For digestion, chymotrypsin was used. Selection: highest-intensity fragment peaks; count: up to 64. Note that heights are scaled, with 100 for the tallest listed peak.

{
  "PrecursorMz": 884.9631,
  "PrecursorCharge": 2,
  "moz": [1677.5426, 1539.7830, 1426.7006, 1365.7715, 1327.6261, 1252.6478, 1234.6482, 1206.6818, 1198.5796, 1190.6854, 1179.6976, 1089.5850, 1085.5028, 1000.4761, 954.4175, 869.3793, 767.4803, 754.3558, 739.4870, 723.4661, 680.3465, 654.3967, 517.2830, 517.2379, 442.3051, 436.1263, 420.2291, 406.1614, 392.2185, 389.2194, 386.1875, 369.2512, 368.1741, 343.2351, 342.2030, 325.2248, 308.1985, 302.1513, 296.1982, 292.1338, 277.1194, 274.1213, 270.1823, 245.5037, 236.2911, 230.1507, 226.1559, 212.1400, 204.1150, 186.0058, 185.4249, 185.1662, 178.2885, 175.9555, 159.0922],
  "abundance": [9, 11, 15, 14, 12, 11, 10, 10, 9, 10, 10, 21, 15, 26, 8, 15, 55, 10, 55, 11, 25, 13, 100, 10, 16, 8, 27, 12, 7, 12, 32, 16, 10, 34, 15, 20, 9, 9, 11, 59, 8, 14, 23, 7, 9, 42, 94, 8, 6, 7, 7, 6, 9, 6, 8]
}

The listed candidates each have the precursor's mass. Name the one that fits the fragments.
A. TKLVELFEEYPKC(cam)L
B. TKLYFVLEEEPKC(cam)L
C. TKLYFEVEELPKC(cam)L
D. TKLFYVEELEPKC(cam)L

Choose A, TKLVELFEEYPKC(cam)L.

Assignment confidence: 0.99
Explained peaks:
517.2830 → y4
226.1559 → PK internal
292.1338 → y2
230.1507 → b2
343.2351 → b3
386.1875 → PKC(cam) internal
420.2291 → y3
680.3465 → y5
1089.5850 → b9
325.2248 → b3-H2O
442.3051 → b4
1426.7006 → y11
342.2030 → LVE internal
1085.5028 → y8
274.1213 → y2-H2O
389.2194 → YPK internal
1327.6261 → y10
406.1614 → FEE internal
1252.6478 → b10
1539.7830 → y12
1234.6482 → b10-H2O
1198.5796 → y9
277.1194 → FE internal
212.1400 → b2-H2O